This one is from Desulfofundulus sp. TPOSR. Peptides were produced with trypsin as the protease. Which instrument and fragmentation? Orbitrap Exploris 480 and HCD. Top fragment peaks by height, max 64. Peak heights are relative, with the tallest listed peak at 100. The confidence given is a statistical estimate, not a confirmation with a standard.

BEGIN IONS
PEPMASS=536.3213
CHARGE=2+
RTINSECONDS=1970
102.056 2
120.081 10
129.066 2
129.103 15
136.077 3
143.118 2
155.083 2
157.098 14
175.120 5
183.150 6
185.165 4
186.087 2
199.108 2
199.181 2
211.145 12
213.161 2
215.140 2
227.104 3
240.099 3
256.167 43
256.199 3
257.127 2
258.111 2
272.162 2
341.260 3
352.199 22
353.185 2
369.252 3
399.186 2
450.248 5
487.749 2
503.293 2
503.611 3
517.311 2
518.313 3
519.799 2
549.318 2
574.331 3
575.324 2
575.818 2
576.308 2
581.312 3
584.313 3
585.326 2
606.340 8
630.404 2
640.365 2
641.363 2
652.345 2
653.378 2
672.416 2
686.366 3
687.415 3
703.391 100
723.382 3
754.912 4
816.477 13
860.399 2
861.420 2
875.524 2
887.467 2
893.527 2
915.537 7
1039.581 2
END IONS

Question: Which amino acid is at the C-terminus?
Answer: Arginine, R.

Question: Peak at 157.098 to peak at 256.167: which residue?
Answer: Gap 99.069: valine (V), residue mass 99.068.

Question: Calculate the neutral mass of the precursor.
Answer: It comes to 1070.628 Da, via (m/z − 1.00728) × 2.

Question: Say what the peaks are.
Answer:
m/z 175.120: y1 +R
m/z 450.248: y4 +GAF
m/z 549.318: y5 +V
m/z 606.340: y6 +G
m/z 703.391: y7 +P
m/z 352.199: y7²⁺
m/z 816.477: y8 +L
m/z 915.537: y9 +V
m/z 157.098: b2 +GV
m/z 256.167: b3 +V
m/z 369.252: b4 +L
m/z 686.366: y7-NH3
m/z 129.103: a2
m/z 129.066: int(GA)
m/z 155.083: int(PG)
m/z 183.150: int(LP-CO)
m/z 185.165: int(VL-CO)
m/z 211.145: int(LP)
m/z 213.161: int(VL)
m/z 120.081: immonium F

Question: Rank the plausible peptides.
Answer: GVVLPGVGAFR
Certainty: 99%
Next best: none
Another precursor seems to contribute: SALLLAGLSAR (2+, m/z 536.33): b3 272.162, y5 503.293, y6 574.331, y7 687.415